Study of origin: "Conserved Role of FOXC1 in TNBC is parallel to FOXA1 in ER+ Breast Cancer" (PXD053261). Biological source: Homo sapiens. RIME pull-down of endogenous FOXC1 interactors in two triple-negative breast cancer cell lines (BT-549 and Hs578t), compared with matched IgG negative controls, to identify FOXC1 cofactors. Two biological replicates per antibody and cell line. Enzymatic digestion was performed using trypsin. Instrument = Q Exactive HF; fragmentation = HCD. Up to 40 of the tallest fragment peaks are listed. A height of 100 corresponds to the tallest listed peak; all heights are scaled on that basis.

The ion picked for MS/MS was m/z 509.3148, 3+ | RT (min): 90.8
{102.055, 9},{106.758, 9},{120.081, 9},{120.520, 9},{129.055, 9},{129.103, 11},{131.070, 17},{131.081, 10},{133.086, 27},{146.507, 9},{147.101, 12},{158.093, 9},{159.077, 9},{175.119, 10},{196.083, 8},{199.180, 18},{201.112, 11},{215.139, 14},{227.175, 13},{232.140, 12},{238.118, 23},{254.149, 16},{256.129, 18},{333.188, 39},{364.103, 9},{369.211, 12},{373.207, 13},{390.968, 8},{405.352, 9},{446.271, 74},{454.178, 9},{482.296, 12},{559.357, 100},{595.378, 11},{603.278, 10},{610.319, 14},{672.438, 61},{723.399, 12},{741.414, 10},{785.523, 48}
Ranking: {"ASITPGTILIILTGR": 0.99}
Formula: C69H124N18O20 | Monoisotopic mass: 1524.9239 Da | Precursor mass error: -0.9 ppm | Bonds covered: 9 of 14 | Protein's organism: Homo sapiens | Residues whose order the peaks leave open: A1-S2, I3-T4, P5-I8
Identified fragments:
y1	175.119
y2	232.140
y3	333.188
y4	446.271
y5	559.357
y6	672.438
y7	785.523
b2	159.077
b4	373.207
b8	741.414
y1-NH3	158.093
b3-H2O	254.149
b7-H2O	610.319
b8-H2O	723.399
a2	131.081
internal-IL-CO	199.180
internal-IT	215.139
internal-IL	227.175
internal-TPG-H2O	238.118
internal-TPG	256.129
internal-ITPG	369.211
internal-PGTIL	482.296
internal-PGTILI	595.378